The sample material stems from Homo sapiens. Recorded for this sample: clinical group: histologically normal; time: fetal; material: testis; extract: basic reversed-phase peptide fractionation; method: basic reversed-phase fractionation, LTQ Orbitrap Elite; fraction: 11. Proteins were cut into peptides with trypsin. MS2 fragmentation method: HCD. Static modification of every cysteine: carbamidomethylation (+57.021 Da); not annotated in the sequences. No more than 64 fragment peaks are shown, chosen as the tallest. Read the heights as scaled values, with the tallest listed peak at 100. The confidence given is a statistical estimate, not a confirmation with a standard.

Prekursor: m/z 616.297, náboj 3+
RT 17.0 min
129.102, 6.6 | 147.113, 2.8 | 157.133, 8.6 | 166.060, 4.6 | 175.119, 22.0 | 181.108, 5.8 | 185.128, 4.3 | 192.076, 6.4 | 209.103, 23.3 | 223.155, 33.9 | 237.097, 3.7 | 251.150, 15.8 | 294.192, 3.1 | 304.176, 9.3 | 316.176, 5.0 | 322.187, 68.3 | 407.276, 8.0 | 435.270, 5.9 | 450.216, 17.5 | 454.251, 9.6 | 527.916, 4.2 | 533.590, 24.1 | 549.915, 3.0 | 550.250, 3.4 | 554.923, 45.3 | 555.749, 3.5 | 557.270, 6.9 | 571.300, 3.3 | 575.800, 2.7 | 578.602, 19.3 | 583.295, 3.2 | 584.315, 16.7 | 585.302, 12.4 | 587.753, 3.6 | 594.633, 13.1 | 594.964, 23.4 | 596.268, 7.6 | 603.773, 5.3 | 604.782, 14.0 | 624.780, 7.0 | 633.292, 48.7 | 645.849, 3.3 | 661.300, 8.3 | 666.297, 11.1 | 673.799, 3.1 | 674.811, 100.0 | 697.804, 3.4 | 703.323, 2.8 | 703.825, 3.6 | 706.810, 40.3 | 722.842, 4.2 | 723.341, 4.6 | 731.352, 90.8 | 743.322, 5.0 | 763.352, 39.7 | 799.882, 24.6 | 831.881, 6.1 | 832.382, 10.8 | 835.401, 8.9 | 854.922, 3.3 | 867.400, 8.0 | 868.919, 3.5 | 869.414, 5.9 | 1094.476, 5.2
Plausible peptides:
1) IAHIM[+15.9949]GPPDRCEHAAR	0.99
Modifications: oxidation on M5
Formula: C76H123N27O23S2
Explained intensity: 72%
Cleavages seen: 11 of 15
Protein: Far upstream element-binding protein 2 (KHSRP, Q92945)
Taxon: Homo sapiens
Precursor neutral mass: 1845.869 Da
Assigned peaks: a2 (157.133) | y1 (175.119) | b2 (185.128) | a3 (294.192) | b3-H2O (304.176) | b3 (322.187) | a4 (407.276) | b4 (435.270) | y7^2 (450.216) | y4 (454.251) | y14^3 (554.923) | y15^3 (578.602) | y5 (583.295) | precursor-CH4SO^3 (594.964) | y10-NH3^2 (596.268) | y10^2 (604.782) | y11-NH3^2 (624.780) | y11^2 (633.292) | y12-CH4SO^2 (674.811) | y12-H2O^2 (697.804) | y12^2 (706.810) | y13-CH4SO^2 (731.352) | y6 (743.322) | y13^2 (763.352) | y14-CH4SO^2 (799.882) | y14^2 (831.881) | y14^2 isotope (832.382) | y15-CH4SO^2 (835.401) | y15^2 (867.400) | y9-NH3 (1094.476)